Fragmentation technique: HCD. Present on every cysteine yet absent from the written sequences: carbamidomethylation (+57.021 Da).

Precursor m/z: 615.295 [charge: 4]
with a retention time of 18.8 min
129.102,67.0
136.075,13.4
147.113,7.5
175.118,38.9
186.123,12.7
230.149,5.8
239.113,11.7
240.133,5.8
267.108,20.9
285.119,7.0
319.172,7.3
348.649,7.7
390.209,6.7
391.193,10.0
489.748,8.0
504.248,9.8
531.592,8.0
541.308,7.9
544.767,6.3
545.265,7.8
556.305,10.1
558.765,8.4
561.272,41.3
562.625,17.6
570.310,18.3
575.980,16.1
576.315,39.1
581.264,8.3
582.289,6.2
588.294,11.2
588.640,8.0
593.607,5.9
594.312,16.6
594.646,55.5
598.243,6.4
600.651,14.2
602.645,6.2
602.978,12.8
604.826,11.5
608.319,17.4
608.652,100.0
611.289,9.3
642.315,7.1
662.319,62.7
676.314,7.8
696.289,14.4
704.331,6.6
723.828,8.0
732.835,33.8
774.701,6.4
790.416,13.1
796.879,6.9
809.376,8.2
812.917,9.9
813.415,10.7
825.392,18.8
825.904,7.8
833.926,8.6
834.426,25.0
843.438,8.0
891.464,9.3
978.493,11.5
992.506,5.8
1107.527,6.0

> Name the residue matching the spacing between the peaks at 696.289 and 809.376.
gap=113.087; residue=leucine or isoleucine (L/I); residue mass=113.084

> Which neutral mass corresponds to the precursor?
(m/z − 1.00728) × 4 = 2457.151 Da.

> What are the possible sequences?
HEKADDLGKGGNEESTKTGNAGSR
How sure: secure, 99%
Next best: none

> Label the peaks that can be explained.
175.118 -> y1, 239.113 -> a2, 267.108 -> b2, 319.172 -> y3, 348.649 -> b6^2, 390.209 -> y4, 489.748 -> y10^2, 504.248 -> y5, 531.592 -> y16^3, 545.265 -> y11-18^2, 561.272 -> y6, 581.264 -> b5, 588.294 -> y18^3, 662.319 -> y7, 676.314 -> b13^2, 696.289 -> b6, 704.331 -> y14^2, 723.828 -> y15-18^2, 732.835 -> y15^2, 790.416 -> y8, 796.879 -> y16^2, 809.376 -> b7, 825.392 -> y17^2, 891.464 -> y9, 978.493 -> y10, 1107.527 -> y11

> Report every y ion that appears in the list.
y1, y3, y4, y5, y6, y7, y8, y9, y10, y11, y14, y15, y16, y17 and y18.

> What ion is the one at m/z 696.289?
m/z 696.289: b6, the first 6 residues (HEKADD), charge 1+.

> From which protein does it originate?
Superoxide dismutase [Cu-Zn] (SOD1, P00441), residues 121 to 144.